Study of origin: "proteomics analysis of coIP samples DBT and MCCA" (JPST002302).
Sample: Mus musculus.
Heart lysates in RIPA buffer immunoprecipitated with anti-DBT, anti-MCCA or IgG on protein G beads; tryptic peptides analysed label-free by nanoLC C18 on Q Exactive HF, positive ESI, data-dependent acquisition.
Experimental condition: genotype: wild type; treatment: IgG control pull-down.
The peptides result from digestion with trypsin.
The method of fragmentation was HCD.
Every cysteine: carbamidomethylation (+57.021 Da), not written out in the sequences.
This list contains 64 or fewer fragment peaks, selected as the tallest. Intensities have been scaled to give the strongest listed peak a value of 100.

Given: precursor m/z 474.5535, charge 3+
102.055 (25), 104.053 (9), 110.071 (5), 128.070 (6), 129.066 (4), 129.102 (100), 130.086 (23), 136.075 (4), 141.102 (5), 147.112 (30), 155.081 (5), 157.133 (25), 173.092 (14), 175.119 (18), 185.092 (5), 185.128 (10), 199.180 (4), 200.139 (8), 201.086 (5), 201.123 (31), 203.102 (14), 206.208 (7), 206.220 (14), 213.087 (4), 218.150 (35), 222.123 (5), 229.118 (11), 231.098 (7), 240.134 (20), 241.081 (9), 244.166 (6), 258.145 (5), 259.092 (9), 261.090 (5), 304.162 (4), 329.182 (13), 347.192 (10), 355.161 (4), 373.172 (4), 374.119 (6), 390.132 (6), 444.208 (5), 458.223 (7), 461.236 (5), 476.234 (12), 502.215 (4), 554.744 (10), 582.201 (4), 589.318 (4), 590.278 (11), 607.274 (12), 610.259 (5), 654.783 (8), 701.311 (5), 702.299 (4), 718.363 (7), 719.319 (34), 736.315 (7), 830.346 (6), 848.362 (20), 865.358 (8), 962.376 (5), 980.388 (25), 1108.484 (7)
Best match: LAEKDEEMEQ[Deamidated]AK, confident
Chemical formula: C58H96N14O25S; Monoisotopic mass: 1420.6392 Da; Precursor error: -0.4 ppm; Matched intensity: 60%; Neutral mass: 1420.639 Da
Identified fragments: 102.06 [immonium E], 104.05 [immonium M], 129.10 [y1-H2O], 130.09 [y1-NH3], 147.11 [y1], 157.13 [a2], 185.13 [b2], 200.14 [y2-H2O], 201.12 [y2-NH3], 218.15 [y2], 329.18 [y3-H2O], 347.19 [y3], 355.16 [EKD-H2O internal], 373.17 [EKD internal], 374.12 [DEE internal], 390.13 [EEM internal], 444.21 [AEKD internal], 458.22 [y4-H2O], 476.23 [y4], 502.22 [EKDE internal], 554.74 [y9++], 607.27 [y5], 610.26 [y10-H2O++], 654.78 [y11++], 736.32 [y6], 865.36 [y7], 962.38 [y8-H2O], 980.39 [y8], 1108.48 [y9]